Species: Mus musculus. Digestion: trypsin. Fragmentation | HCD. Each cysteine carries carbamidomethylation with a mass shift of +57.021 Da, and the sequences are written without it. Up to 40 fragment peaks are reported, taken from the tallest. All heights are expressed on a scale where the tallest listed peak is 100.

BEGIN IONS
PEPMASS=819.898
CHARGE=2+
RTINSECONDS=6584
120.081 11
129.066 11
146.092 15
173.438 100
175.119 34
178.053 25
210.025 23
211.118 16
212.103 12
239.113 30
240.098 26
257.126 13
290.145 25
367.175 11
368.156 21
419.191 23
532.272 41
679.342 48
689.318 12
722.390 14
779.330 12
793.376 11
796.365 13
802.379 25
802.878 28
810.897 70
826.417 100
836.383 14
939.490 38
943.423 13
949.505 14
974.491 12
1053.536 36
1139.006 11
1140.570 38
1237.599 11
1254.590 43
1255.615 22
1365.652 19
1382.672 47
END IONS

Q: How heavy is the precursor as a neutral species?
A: Result 1637.781 Da; calc: (m/z − 1.00728) × 2.

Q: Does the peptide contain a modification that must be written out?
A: No modification to report.

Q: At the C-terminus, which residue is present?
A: Arginine (R).

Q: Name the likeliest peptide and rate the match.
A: QQQNSNIFFLEDR, near certain

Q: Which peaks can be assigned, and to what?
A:
F immonium: 120.081
y1: 175.119
b2-H2O: 239.113
b2-NH3: 240.098
b2: 257.126
y2: 290.145
b3-H2O: 367.175
b3-NH3: 368.156
y3: 419.191
y4: 532.272
y5: 679.342
b7-NH3: 796.365
precursor-H2O++: 810.897
y6: 826.417
y7: 939.490
b8-NH3: 943.423
y8: 1053.536
y9: 1140.570
y10-NH3: 1237.599
y10: 1254.590
y11-NH3: 1365.652
y11: 1382.672

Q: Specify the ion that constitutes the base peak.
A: m/z 826.417 corresponds to y6, i.e. the last 6 residues (FFLEDR), charge 1+.

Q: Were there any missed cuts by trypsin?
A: No missed cleavages.

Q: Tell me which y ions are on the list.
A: y1, y2, y3, y4, y5, y6, y7, y8, y9, y10 and y11.

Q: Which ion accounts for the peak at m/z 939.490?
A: m/z 939.490, ion y7, the last 7 residues (IFFLEDR), charge 1+.